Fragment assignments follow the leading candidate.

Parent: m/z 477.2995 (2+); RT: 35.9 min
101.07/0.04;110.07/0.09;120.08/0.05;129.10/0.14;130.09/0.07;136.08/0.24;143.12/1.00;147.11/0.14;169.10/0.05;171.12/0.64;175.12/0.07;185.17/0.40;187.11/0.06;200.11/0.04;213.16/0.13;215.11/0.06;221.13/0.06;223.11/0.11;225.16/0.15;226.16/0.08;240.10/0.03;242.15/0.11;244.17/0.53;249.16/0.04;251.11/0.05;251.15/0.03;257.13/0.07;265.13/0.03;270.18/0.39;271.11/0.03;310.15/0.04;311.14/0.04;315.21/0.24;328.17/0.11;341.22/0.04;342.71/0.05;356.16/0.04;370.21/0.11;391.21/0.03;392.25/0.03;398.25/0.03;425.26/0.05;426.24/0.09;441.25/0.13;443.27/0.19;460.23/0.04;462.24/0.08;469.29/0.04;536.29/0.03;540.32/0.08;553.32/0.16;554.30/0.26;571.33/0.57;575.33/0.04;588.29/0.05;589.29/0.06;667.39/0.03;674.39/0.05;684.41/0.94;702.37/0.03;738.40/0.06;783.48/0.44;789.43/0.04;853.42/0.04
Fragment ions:
- y1 +K, 147.11
- y2 +P, 244.17
- y3 +A, 315.21
- y4 +Q, 443.27
- y5 +Q, 571.33
- y6 +I, 684.41
- y6++, 342.71
- y7 +V, 783.48
- y7++, 392.25
- b2 +GL, 171.12
- b3 +V, 270.18
- y1-H2O, 129.10
- y1-NH3, 130.09
- y2-H2O, 226.16
- y4-NH3, 426.24
- y5-NH3, 554.30
- y6-NH3, 667.39
- a2, 143.12
- int AP, 169.10
- int LV-CO, 185.17
- int QA, 200.11
- int LV, 213.16
- int IQ, 242.15
- int QQ, 257.13
- int QQA, 328.17
- int VIQ, 341.22
- int IQQ, 370.21
- int IQQA, 441.25
- immonium Q, 101.07
Rank 1: GLVIQQAPK (confidence 0.99)
Modified residues: none
Molecular formula: C43H76N12O12
Backbone bonds with an ion: 7 of 8
Neutral mass: 952.584 Da

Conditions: Proteins were subjected to digestion with trypsin. Acquisition details: instrument Q Exactive HF-X, fragmentation HCD.